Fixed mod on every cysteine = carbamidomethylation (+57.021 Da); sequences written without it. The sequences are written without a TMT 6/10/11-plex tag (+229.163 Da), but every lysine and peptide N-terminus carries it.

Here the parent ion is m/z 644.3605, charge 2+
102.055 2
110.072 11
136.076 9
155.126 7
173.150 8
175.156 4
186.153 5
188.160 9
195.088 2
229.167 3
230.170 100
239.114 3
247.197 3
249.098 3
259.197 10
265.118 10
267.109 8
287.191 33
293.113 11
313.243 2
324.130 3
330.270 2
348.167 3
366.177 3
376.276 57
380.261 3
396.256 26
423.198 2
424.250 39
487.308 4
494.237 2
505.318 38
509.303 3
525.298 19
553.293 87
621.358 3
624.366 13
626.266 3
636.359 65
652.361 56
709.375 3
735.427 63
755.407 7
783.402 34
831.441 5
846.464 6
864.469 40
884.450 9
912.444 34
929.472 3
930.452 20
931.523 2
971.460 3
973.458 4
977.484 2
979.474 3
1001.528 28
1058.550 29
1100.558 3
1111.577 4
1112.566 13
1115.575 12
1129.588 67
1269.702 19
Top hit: GHEVMEK
How sure: 99%
Monoisotopic mass: 1286.7059 Da
Bonds covered: 6 of 6
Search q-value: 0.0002
Taxon: Staphylococcus aureus
Stretches of unproven order: none
Assignments: immonium E 102.055, immonium H 110.072, whole tag 230.170, int HE-CO 239.114, int HE-H2O 249.098, a1 259.197, int HE 267.109, b1 287.191, int HEV-H2O 348.167, int HEV 366.177, y1 376.276, a2 396.256, b2 424.250, y2-H2O 487.308, y2 505.318, a3 525.298, b3 553.293, a4 624.366, y3 636.359, b4 652.361, y4 735.427, a5 755.407, b5 783.402, y5-H2O 846.464, y5 864.469, a6 884.450, b6 912.444, y6 1001.528

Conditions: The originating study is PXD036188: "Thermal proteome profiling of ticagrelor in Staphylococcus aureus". Organism of origin: Staphylococcus aureus. Peptides were produced with trypsin as the protease. Note that the instrument was Q Exactive.